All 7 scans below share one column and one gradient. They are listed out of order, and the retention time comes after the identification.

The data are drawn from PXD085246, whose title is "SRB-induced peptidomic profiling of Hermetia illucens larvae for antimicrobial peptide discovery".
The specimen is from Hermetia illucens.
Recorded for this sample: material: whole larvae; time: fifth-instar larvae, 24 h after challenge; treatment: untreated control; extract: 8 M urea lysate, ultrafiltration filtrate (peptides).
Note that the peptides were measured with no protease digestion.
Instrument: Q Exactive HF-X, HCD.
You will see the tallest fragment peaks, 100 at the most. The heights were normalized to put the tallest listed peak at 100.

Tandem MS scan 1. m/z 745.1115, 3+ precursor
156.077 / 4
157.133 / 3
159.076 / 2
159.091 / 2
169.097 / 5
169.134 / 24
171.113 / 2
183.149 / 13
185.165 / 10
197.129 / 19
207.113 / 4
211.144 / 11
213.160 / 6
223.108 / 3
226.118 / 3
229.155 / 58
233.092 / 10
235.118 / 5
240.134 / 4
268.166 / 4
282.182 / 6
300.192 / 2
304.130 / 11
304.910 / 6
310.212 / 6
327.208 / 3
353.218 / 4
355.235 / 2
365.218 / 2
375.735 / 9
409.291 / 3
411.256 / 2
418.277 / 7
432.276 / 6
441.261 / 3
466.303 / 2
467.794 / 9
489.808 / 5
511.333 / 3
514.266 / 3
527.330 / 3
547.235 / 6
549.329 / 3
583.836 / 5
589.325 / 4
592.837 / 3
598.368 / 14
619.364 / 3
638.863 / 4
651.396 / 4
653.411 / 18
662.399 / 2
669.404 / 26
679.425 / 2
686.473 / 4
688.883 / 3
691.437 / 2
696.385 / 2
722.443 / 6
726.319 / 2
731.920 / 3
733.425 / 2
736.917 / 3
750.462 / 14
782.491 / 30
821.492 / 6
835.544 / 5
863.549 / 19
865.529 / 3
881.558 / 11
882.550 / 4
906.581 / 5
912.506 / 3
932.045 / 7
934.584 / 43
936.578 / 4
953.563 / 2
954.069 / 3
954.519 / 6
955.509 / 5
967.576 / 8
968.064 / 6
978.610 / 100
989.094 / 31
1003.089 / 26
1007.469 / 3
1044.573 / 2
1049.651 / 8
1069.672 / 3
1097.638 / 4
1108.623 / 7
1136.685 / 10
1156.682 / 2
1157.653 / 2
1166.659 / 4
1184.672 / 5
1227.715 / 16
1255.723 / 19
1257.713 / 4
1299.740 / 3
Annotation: 229.16 (y2), 300.19 (y3), 527.33 (y5), 598.37 (y6), 669.40 (y7), 782.49 (y8), 881.56 (y9), 978.61 (y10), 489.81 (y10 2+), 1049.65 (y11), 1136.69 (y12), 1299.74 (y13), 213.16 (b2), 355.24 (b4), 511.33 (b5), 653.41 (b7), 327.21 (b7 2+), 750.46 (b8), 375.74 (b8 2+), 863.55 (b9), 432.28 (b9 2+), 934.58 (b10), 467.79 (b10 2+), 1097.64 (b11), 549.33 (b11 2+), 1184.67 (b12), 592.84 (b12 2+), 1255.72 (b13), 932.05 (b19 2+), 967.58 (b20 2+), 1003.09 (b21 2+), 211.14 (y2-H2O), 282.18 (y3-H2O), 353.22 (y4-H2O), 1166.66 (b12-H2O), 583.84 (b12-H2O 2+), 619.36 (b13-H2O 2+), 185.17 (a2), 1156.68 (a12), 1227.72 (a13), 159.08 (int SA), 169.10 (int AP), 169.13 (int PV-CO), 171.11 (int VA), 197.13 (int PV), 240.13 (int AAP), 268.17 (int APV), 310.21 (int PVL)
Match: LVAARAAPLAYSAPVLAARAAPL
Estimated probability: 99%
Other possibilities: none in contention
Elution time: 66.9 minutes

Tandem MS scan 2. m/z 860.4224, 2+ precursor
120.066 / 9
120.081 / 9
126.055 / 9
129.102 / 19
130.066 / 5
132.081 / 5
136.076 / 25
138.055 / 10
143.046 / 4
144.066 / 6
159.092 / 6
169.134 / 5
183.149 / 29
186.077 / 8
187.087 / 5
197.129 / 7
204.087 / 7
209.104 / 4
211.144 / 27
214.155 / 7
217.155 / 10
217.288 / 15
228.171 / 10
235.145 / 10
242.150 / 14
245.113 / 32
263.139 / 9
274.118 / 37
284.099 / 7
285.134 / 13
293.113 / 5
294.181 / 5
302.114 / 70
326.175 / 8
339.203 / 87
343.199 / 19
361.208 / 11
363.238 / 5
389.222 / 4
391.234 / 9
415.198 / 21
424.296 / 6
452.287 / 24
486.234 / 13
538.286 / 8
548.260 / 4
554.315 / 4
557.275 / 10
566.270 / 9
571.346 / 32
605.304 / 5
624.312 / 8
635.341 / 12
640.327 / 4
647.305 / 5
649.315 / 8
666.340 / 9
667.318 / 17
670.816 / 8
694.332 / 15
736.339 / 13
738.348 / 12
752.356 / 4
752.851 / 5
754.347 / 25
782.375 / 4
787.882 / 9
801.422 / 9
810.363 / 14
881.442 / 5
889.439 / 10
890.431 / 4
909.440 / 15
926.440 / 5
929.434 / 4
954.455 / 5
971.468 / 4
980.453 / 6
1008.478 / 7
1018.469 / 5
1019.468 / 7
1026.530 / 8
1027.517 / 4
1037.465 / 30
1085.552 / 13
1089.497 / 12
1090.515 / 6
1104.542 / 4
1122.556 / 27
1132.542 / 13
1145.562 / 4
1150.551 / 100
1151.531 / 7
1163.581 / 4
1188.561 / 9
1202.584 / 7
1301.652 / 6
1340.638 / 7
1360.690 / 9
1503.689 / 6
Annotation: 217.16 (y2), 1026.53 (y8), 1163.58 (y9), 302.11 (b2), 415.20 (b3), 486.23 (b4), 557.28 (b5), 694.33 (b6), 954.46 (b8), 1340.64 (b11), 670.82 (b11 2+), 1503.69 (b12), 752.36 (b12 2+), 1145.56 (y9-H2O), 284.10 (b2-H2O), 274.12 (a2), 666.34 (a6), 389.22 (int PYK), 647.31 (int PYKEE), 810.36 (int PYKEEY), 136.08 (Y immonium), 159.09 (W immonium), 752.85 (b12 2+ iso1)
Match: DWIAAHPYKEEYVV
Estimated probability: 99%
Other possibilities: none in contention
Elution time: 55.1 minutes

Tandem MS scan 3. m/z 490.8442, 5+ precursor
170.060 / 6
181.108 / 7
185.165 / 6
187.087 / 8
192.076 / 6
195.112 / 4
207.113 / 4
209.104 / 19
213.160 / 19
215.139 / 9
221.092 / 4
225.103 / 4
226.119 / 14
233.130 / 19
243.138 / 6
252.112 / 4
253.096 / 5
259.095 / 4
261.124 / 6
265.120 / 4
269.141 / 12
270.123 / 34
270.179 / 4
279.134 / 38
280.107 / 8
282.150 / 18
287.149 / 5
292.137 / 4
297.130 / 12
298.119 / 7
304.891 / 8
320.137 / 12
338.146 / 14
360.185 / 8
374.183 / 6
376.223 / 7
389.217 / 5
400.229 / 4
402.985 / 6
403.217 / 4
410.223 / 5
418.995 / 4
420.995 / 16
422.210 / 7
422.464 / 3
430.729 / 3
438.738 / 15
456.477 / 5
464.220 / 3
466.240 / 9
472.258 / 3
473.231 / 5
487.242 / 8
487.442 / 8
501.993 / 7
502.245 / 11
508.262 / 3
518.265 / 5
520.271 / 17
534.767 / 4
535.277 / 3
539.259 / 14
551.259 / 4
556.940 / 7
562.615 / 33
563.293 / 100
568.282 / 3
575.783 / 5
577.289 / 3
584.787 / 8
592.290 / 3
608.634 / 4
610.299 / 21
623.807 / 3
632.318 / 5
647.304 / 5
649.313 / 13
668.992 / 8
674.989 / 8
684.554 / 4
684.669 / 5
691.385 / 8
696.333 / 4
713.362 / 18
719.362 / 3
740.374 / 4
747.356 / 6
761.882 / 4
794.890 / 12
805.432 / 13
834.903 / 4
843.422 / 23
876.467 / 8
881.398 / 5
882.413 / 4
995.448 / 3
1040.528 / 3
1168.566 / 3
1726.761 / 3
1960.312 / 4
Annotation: 466.24 (y3), 563.29 (y4), 282.15 (y4 2+), 691.39 (y5), 805.43 (y6), 403.22 (y6 2+), 876.47 (y7), 438.74 (y7 2+), 520.27 (y8 2+), 1168.57 (y9), 584.79 (y9 2+), 649.31 (y10 2+), 713.36 (y11 2+), 794.89 (y12 2+), 843.42 (y13 2+), 562.62 (y13 3+), 674.99 (y16 3+), 577.29 (b9 2+), 575.78 (y9-H2O 2+), 834.90 (y13-NH3 2+), 297.13 (b2-H2O), 298.12 (b2-NH3), 410.22 (b3-H2O), 539.26 (b4-H2O), 610.30 (b5-H2O), 747.36 (b6-H2O), 374.18 (b6-H2O 2+), 568.28 (b9-H2O 2+), 287.15 (a2), 400.23 (a3), 487.24 (precursor-H2O 5+), 487.44 (precursor-NH3 5+), 181.11 (int AH-CO), 209.10 (int AH), 226.12 (int PQ), 233.13 (int PY-CO), 261.12 (int PY), 320.14 (int EAH-H2O), 338.15 (int EAH), 389.22 (int PYK), 647.30 (int PYKEE)
Match: QWIEAHPYKEEYANKPQRY
Estimated probability: 99%
Other possibilities: none in contention
Elution time: 37.4 minutes

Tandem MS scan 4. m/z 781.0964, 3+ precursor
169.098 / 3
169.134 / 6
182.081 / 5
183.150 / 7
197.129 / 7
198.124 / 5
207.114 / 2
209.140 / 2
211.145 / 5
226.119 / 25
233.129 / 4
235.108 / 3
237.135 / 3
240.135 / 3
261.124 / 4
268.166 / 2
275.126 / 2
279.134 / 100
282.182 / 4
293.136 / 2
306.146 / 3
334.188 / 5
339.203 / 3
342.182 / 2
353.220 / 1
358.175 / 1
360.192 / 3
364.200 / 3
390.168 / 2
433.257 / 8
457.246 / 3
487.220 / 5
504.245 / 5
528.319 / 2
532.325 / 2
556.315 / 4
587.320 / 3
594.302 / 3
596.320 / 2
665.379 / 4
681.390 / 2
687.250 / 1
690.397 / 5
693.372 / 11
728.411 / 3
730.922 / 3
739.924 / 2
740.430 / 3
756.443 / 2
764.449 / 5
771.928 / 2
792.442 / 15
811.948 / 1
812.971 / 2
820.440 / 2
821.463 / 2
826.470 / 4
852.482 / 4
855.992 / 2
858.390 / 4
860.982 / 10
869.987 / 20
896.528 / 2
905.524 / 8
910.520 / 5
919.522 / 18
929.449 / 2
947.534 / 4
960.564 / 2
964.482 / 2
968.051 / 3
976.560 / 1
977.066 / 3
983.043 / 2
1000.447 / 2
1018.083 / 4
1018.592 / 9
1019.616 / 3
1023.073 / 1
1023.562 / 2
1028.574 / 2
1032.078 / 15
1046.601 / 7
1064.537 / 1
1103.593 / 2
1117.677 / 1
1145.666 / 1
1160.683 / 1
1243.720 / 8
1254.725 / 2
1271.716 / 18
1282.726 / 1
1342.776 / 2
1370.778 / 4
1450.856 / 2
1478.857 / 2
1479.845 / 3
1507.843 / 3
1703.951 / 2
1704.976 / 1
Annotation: 182.08 (y1), 279.13 (y2), 504.25 (y4), 197.13 (b2), 360.19 (b3), 457.25 (b4), 556.32 (b5), 693.37 (b6), 792.44 (b7), 1103.59 (b10), 728.41 (b13 2+), 826.47 (b15 2+), 869.99 (b16 2+), 919.52 (b17 2+), 968.05 (b18 2+), 1032.08 (b19 2+), 261.12 (y2-H2O), 390.17 (y3-NH3), 487.22 (y4-NH3), 983.04 (y18-NH3 2+), 342.18 (b3-H2O), 860.98 (b16-H2O 2+), 910.52 (b17-H2O 2+), 1023.07 (b19-H2O 2+), 1023.56 (b19-NH3 2+), 169.13 (a2), 528.32 (a5), 665.38 (a6), 764.45 (a7), 198.12 (int PQ-CO), 209.14 (int VH-CO), 226.12 (int PQ), 237.14 (int VH), 334.19 (int PVH), 358.18 (int PYP), 433.26 (int PVHV), 594.30 (int PYPVH)
Match: VPYPVHVPVDRPVPVSVPQPY
Estimated probability: 99%
Other possibilities: none in contention
Elution time: 65.1 minutes

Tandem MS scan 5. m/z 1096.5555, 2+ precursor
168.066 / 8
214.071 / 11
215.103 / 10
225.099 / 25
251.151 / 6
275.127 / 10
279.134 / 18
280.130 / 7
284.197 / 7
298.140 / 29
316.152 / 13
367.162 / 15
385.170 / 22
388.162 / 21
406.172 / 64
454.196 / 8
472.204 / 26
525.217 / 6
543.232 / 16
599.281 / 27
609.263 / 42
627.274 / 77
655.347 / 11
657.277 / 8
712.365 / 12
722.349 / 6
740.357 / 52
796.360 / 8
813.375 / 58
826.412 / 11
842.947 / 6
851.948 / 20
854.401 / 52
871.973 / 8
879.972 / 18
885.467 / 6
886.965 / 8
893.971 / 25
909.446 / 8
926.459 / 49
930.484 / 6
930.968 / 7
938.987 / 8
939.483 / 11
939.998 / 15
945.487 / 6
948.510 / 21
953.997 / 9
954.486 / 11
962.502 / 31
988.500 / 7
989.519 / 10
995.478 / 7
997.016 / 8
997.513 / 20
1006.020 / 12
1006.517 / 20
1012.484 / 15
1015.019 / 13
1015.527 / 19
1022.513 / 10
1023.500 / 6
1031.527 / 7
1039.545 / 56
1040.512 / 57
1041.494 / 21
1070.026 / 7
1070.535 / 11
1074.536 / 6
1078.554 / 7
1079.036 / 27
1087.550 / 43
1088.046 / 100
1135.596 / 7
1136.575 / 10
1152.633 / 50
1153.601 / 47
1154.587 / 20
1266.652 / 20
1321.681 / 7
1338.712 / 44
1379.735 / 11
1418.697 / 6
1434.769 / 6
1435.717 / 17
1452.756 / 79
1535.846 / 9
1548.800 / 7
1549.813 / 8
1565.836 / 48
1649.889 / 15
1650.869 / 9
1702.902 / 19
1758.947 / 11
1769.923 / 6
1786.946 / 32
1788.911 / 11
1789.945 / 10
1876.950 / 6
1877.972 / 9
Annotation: 406.17 (y3), 543.23 (y4), 657.28 (y5), 813.38 (y6), 926.46 (y7), 1039.55 (y8), 1152.63 (y9), 1338.71 (y10), 1452.76 (y11), 1565.84 (y12), 1702.90 (y13), 851.95 (y13 2+), 1789.95 (y14), 1876.95 (y15), 938.99 (y15 2+), 989.52 (y16 2+), 215.10 (b2), 316.15 (b3), 627.27 (b6), 740.36 (b7), 854.40 (b8), 1266.65 (b11), 1379.74 (b12), 1535.85 (b13), 1649.89 (b14), 1786.95 (b15), 893.97 (b15 2+), 962.50 (b16 2+), 1006.02 (b17 2+), 388.16 (y3-H2O), 525.22 (y4-H2O), 796.36 (y6-NH3), 909.45 (y7-NH3), 1022.51 (y8-NH3), 1135.60 (y9-NH3), 1321.68 (y10-NH3), 1435.72 (y11-NH3), 1548.80 (y12-NH3), 842.95 (y13-H2O 2+), 886.97 (y14-NH3 2+), 930.48 (y15-NH3 2+), 1031.53 (y17-NH3 2+), 298.14 (b3-H2O), 385.17 (b4-H2O), 472.20 (b5-H2O), 609.26 (b6-H2O), 722.35 (b7-H2O), 1769.92 (b15-NH3), 885.47 (b15-NH3 2+), 954.00 (b16-NH3 2+), 997.02 (b17-H2O 2+), 997.51 (b17-NH3 2+), 599.28 (a6), 712.37 (a7), 826.41 (a8), 1758.95 (a15), 1087.55 (precursor-H2O 2+), 1088.05 (precursor-NH3 2+), 225.10 (int SH), 251.15 (int HL), 275.13 (int HH), 939.48 (y15 2+ iso1), 1006.52 (b17 2+ iso1), 1549.81 (y12-NH3 iso1)
Match: (+42.01)-ATTSSHLNWLIIRNHHSY
Estimated probability: 99%
Other possibilities: none in contention
Elution time: 49.8 minutes

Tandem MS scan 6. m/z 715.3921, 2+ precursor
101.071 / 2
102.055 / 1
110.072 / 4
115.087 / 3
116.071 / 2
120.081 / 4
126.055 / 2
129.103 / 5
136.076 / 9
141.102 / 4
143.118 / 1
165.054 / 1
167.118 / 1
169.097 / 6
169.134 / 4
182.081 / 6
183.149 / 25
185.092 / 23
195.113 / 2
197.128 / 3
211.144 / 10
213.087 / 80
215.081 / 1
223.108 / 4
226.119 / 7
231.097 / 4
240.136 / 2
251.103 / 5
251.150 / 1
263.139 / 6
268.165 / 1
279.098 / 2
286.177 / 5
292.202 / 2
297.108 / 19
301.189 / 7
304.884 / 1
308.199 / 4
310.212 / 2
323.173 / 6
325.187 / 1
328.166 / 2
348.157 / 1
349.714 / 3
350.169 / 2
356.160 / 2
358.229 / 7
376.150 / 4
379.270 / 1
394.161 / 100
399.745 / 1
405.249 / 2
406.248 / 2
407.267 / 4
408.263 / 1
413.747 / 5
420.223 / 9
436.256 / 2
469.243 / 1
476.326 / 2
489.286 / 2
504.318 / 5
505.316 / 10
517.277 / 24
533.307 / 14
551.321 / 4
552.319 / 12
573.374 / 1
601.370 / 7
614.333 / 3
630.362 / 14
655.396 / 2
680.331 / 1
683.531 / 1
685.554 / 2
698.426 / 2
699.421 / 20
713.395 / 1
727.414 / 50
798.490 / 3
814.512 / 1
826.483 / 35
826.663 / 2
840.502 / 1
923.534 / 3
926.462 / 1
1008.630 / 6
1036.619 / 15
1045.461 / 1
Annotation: 182.08 (y1), 297.11 (y2), 394.16 (y3), 926.46 (y8), 211.14 (b2), 310.21 (b3), 407.27 (b4), 504.32 (b5), 601.37 (b6), 698.43 (b7), 826.48 (b8), 923.53 (b9), 1036.62 (b10), 279.10 (y2-H2O), 376.15 (y3-H2O), 292.20 (b3-H2O), 183.15 (a2), 379.27 (a4), 476.33 (a5), 573.37 (a6), 798.49 (a8), 1008.63 (a10), 308.20 (int PIP), 323.17 (int PPQ), 420.22 (int PPPQ), 436.26 (int PQPI), 517.28 (int PPPPQ), 533.31 (int PPQPI), 614.33 (int PPPPQP), 630.36 (int PPPQPI), 101.07 (Q immonium), 136.08 (Y immonium)
Match: LPVPPPPQPIPDY
Estimated probability: 99%
Other possibilities: none in contention
Elution time: 68.8 minutes

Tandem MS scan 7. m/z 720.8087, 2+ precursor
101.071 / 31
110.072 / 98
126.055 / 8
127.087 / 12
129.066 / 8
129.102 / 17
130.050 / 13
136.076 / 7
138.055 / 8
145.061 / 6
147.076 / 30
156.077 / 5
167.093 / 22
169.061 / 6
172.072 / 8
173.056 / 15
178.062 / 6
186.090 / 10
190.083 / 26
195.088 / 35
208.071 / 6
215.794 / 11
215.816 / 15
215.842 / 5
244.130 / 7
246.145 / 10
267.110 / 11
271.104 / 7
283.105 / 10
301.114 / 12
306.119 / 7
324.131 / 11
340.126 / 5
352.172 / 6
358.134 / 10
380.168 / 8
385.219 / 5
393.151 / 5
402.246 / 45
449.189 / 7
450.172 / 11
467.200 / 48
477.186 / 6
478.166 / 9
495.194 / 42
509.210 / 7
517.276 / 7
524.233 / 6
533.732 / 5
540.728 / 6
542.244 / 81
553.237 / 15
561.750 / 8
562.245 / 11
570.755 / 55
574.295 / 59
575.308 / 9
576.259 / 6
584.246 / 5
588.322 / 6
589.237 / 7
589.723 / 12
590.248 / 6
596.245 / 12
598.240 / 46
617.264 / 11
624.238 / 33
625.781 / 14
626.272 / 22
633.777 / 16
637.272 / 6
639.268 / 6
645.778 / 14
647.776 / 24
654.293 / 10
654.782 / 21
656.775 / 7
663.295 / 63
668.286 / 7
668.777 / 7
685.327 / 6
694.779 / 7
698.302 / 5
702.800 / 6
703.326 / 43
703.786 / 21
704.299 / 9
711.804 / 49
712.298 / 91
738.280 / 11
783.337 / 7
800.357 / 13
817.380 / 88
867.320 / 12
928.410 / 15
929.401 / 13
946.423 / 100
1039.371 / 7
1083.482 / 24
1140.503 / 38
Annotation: 147.08 (y1), 246.15 (y2), 402.25 (y3), 517.28 (y4), 574.30 (y5), 352.17 (y6 2+), 817.38 (y7), 946.42 (y8), 1083.48 (y9), 542.24 (y9 2+), 1140.50 (y10), 570.76 (y10 2+), 663.30 (y12 2+), 173.06 (b2), 301.11 (b3), 358.13 (b4), 495.19 (b5), 624.24 (b6), 738.28 (b7), 867.32 (b8), 1039.37 (b10), 598.24 (b11 2+), 647.78 (b12 2+), 129.07 (y1-H2O), 130.05 (y1-NH3), 385.22 (y3-NH3), 685.33 (y6-H2O), 800.36 (y7-NH3), 928.41 (y8-H2O), 929.40 (y8-NH3), 533.73 (y9-NH3 2+), 561.75 (y10-H2O 2+), 562.25 (y10-NH3 2+), 625.78 (y11-H2O 2+), 626.27 (y11-NH3 2+), 654.29 (y12-H2O 2+), 654.78 (y12-NH3 2+), 283.11 (b3-H2O), 340.13 (b4-H2O), 477.19 (b5-H2O), 478.17 (b5-NH3), 589.24 (b11-H2O 2+), 589.72 (b11-NH3 2+), 145.06 (a2), 467.20 (a5), 596.25 (a6), 711.80 (precursor-H2O 2+), 712.30 (precursor-NH3 2+), 167.09 (int GH-CO), 195.09 (int GH), 267.11 (int HE), 306.12 (int GHE-H2O), 324.13 (int GHE), 380.17 (int GQGH), 101.07 (Q immonium), 110.07 (H immonium)
Match: DGQGHENEGDRVQ
Estimated probability: 99%
Other possibilities: none in contention
Elution time: 6.7 minutes